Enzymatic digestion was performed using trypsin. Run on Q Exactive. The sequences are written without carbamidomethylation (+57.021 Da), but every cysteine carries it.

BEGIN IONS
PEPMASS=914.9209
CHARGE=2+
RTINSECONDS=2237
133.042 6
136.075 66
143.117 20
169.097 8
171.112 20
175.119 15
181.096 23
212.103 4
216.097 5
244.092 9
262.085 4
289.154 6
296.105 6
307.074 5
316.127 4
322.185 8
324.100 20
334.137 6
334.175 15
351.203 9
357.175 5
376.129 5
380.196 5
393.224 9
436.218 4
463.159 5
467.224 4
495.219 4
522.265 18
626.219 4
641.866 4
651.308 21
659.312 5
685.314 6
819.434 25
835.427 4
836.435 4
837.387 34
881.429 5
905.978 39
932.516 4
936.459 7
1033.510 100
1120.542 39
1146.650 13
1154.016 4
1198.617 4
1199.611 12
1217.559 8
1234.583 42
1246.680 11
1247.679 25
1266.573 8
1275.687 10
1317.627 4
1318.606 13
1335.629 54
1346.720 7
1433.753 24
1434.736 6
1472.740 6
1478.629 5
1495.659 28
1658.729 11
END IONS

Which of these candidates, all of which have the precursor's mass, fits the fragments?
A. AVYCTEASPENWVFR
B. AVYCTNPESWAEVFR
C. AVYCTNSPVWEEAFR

C: AVYCTNSPVWEEAFR. Matched b and y ions: 8 for A, 9 for B and 15 for C.

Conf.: 0.99
Peaks accounted for: y8 1033.510, Y immonium 136.075, y11 1335.629, y10 1234.583, y9 1120.542, y6 837.387, y12 1495.659, y5 651.308, int. YC 324.100, b2 171.112, a2 143.117, y4 522.265, b3 334.175, y1 175.119, y11-NH3 1318.606, y13 1658.729, y3 393.224, y10-NH3 1217.559, y2 322.185, y7 936.459, int. YC-CO 296.105, C(cam) immonium 133.042, int. CTNS 463.159, int. TN 216.097, y12-NH3 1478.629, y11-H2O(2+) 659.312, int. CTN 376.129, int. WE 316.127, int. CT 262.085, y11-H2O 1317.627